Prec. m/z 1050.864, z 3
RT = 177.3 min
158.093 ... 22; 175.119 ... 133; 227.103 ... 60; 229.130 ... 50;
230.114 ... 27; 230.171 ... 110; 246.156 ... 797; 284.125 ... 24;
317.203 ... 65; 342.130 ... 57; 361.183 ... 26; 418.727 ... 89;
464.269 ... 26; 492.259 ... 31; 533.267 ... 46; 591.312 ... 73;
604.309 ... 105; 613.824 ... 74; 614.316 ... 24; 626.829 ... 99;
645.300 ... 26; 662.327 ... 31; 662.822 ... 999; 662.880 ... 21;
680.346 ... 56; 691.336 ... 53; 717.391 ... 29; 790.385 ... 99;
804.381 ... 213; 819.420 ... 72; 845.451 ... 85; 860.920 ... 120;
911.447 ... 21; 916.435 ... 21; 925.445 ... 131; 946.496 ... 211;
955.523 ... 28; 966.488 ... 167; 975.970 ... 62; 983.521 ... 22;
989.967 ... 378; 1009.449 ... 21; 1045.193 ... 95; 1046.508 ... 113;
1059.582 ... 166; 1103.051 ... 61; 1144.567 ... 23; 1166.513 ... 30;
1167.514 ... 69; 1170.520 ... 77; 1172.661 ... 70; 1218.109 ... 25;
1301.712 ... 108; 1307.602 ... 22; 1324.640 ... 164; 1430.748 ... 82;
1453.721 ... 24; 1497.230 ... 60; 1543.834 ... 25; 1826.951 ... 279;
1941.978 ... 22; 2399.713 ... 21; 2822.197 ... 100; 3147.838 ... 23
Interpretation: [TMT6plex]-SFSERFPEDGPELEEILTQLATADAR
Conf.: secure
Mods: a TMT 6/10/11-plex tag on the N-terminus
Precursor neutral mass: 3149.570 Da
Interpreted peaks:
| m/z | ion |
|---|---|
| 158.093 | y(1)-NH3 |
| 175.119 | y(1) |
| 227.103 | internal PE |
| 229.130 | y(2)-NH3 |
| 230.114 | internal TQ |
| 230.171 | cleaved tag |
| 246.156 | y(2) |
| 284.125 | internal GPE |
| 317.203 | b(1) |
| 342.130 | internal PED |
| 361.183 | y(3) |
| 418.727 | b(5)++ |
| 464.269 | b(2) |
| 492.259 | b(6)++ |
| 533.267 | y(5) |
| 604.309 | y(6) |
| 662.822 | b(9)++ |
| 680.346 | b(4) |
| 691.336 | b(10)++ |
| 717.391 | y(7) |
| 804.381 | b(12)++ |
| 819.420 | b(5)-NH3 |
| 845.451 | y(8) |
| 860.920 | b(13)++ |
| 916.435 | b(14)-H2O++ |
| 925.445 | b(14)++ |
| 946.496 | y(9) |
| 955.523 | a(6) |
| 966.488 | b(6)-NH3 |
| 983.521 | b(6) |
| 989.967 | b(15)++ |
| 1045.193 | prec-NH3+++ |
| 1046.508 | b(16)++ |
| 1059.582 | y(10) |
| 1103.051 | b(17)++ |
| 1144.567 | b(18)-H2O++ |
| 1172.661 | y(11) |
| 1301.712 | y(12) |
| 1307.602 | b(9)-NH3 |
| 1324.640 | b(9) |
| 1430.748 | y(13) |
| 1543.834 | y(14) |
| 1826.951 | y(17) |
| 1941.978 | y(18) |

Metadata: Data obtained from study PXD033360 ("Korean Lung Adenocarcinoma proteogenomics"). In terms of species, the sample is from Homo sapiens. Recorded for this sample: material: lung tissue; clinical group: never-smoker lung adenocarcinoma without EGFR or ALK alteration; extract: tryptic peptides, high-pH reversed-phase fraction, global proteome; fraction: 9. Protein digestion was performed with trypsin. Fragmentation by HCD; spectra measured on Q Exactive.